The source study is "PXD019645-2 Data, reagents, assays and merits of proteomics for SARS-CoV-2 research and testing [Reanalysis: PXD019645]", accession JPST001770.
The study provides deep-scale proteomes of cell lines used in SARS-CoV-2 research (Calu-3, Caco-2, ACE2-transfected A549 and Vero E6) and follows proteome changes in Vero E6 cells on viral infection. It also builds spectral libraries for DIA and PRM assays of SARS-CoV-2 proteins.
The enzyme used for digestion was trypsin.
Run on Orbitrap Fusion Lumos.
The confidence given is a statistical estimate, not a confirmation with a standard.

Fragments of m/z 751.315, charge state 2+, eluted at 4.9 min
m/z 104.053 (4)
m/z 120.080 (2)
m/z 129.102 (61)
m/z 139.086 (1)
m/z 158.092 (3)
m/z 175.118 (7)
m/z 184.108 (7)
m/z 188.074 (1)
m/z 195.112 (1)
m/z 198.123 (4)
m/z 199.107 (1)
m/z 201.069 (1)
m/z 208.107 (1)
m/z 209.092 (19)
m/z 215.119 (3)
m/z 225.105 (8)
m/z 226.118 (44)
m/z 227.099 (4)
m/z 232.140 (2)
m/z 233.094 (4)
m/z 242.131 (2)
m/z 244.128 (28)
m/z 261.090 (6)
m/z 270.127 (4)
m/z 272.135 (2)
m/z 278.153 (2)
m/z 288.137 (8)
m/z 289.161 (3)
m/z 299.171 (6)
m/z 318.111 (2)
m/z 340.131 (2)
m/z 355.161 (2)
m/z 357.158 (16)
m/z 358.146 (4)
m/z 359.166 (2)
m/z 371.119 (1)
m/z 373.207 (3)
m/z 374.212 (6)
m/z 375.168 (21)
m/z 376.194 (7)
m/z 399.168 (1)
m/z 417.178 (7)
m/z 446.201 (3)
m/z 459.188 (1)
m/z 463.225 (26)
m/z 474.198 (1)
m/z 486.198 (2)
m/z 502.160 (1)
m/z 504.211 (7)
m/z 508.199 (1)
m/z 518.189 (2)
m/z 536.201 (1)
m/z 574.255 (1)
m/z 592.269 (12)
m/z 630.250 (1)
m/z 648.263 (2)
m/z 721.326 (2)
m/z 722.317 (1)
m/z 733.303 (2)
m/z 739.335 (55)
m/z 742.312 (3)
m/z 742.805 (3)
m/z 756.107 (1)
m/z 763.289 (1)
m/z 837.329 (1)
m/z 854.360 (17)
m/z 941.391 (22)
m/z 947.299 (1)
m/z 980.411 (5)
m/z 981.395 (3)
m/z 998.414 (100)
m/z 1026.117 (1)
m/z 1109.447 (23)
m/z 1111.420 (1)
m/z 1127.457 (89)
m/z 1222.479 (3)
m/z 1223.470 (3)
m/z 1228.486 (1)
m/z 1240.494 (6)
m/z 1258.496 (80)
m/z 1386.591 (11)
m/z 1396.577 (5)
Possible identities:
1. DKMEGSDFESSGGR (99%)
PTMs: none
Elemental formula: C59H92N18O26S
Monoisotopic mass: 1500.6151 Da
Explained intensity: 78%
Order taken from the database: none
Matched peaks: 104.053 imm(M), 120.080 imm(F), 158.092 y1-NH3, 175.118 y1, 226.118 b2-H2O, 227.099 b2-NH3, 232.140 y2, 233.094 int. ME-CO, 244.128 b2, 261.090 int. ME, 272.135 y3-NH3, 289.161 y3, 318.111 int. MEG, 357.158 b3-H2O, 358.146 b3-NH3, 359.166 y4-NH3, 375.168 b3, 376.194 y4, 446.201 y5-NH3, 463.225 y5, 486.198 b4-H2O, 504.211 b4, 574.255 y6-H2O, 592.269 y6, 630.250 b6-H2O, 648.263 b6, 721.326 y7-H2O, 739.335 y7, 742.312 precursor-H2O++, 742.805 precursor-NH3++, 763.289 b7, 837.329 y8-NH3, 854.360 y8, 941.391 y9, 980.411 y10-H2O, 981.395 y10-NH3, 998.414 y10, 1109.447 y11-H2O, 1127.457 y11, 1240.494 y12-H2O, 1258.496 y12, 1386.591 y13